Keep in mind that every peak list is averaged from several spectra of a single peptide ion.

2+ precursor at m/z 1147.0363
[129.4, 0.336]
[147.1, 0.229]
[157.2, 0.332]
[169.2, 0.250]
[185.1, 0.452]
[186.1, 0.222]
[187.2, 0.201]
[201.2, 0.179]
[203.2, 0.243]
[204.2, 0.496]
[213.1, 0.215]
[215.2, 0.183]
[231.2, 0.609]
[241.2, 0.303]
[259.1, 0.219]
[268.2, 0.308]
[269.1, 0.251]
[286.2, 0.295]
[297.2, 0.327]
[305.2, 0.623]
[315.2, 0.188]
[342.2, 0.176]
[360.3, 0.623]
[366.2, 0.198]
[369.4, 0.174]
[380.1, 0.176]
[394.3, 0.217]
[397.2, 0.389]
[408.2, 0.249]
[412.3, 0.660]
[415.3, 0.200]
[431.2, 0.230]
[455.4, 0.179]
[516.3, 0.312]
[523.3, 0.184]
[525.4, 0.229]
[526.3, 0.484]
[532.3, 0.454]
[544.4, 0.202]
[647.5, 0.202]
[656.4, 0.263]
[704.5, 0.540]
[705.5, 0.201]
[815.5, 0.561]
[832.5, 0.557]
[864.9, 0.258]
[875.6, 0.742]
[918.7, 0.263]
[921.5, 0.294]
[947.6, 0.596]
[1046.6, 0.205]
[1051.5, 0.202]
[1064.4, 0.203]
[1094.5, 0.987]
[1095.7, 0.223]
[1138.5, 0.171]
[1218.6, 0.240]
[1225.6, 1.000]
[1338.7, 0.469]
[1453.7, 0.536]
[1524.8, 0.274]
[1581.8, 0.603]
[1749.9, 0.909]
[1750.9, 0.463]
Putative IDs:
#1 ALTEEPAGADLMFDQGDNITGK	confident
Chemical formula: C97H153N25O37S
Intensity explained: 60%
Bond coverage: 18 of 21
Peaks accounted for:
y11: 1225.6
y10: 1094.5
y17: 1749.9
y17++: 875.6
y3: 305.2
y15: 1581.8
y9: 947.6
y8-NH3: 815.5
y8: 832.5
y7: 704.5
y13: 1453.7
y2: 204.2
b5-H2O: 526.3
y12: 1338.7
y17 isotope: 1750.9
y5: 532.3
b2: 185.1
b4-H2O: 397.2
a2: 157.2
a5: 516.3
b3-H2O: 268.2
b3: 286.2
y14: 1524.8
y1: 147.1
y10 isotope: 1095.7
b5: 544.4
y6: 647.5
y7 isotope: 705.5
b4: 415.3

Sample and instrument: Sample: Zea mays. Fragmentation = HCD. Fragments were measured at unit resolution, so match them within 0.5 m/z.